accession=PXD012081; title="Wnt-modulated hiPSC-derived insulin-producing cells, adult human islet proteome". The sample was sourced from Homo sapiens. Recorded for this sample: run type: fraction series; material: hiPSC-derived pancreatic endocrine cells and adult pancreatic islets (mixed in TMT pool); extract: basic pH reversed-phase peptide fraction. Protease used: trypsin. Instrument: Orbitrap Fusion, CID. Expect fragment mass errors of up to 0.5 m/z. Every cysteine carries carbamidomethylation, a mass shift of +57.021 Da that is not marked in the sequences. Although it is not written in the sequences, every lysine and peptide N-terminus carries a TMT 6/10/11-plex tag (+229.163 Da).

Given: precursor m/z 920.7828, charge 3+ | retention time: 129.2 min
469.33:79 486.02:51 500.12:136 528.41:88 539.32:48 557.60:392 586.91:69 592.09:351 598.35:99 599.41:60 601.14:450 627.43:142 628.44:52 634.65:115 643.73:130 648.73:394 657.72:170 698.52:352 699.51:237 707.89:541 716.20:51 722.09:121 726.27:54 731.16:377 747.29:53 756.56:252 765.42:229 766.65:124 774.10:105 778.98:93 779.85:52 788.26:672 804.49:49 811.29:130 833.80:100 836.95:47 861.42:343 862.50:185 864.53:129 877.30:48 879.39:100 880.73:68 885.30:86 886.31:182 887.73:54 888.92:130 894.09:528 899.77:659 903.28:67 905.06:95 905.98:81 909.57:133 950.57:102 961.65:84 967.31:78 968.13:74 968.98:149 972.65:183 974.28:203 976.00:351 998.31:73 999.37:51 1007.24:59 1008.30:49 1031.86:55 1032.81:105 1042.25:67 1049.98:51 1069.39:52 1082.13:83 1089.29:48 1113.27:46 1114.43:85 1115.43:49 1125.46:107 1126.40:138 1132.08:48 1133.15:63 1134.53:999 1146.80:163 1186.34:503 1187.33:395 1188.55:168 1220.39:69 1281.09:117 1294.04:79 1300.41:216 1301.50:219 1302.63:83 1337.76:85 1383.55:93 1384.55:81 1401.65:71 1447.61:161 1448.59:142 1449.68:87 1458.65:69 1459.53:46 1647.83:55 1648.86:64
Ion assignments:
788.26 → b12 2+
894.09 → b14 2+
1186.34 → y9
601.14 → b9 2+
1187.33 → y9 13C
557.60 → b8 2+
731.16 → b11 2+
698.52 → b5
861.42 → b6
1301.50 → y10 13C
1300.41 → y10
974.28 → y7
862.50 → b6 13C
657.72 → b10 2+
1146.80 → b18 2+
1447.61 → y11
1448.59 → y11 13C
627.43 → b4
500.12 → a3 or b7 2+
811.29 → y6
1032.81 → b16 2+
950.57 → y15 2+
598.35 → y4
1082.13 → b17 2+
998.31 → b7
1031.86 → y16 2+
628.44 → b4 13C
999.37 → b7 13C
1089.29 → y8
1113.27 → b8
Putative peptide: ANIVAYHDSIM(ox)NPDYNVEFFR
Chance of being right: 99%
Mods: oxidation on M11
Elemental formula: C122[13C]4H183N30[15N]O37S
Calculated monoisotopic mass: 2759.3216 Da
Cleavages seen: 15 of 20
Precursor neutral mass: 2759.327 Da
Residues the ladder does not order: A1-V4, F19-R21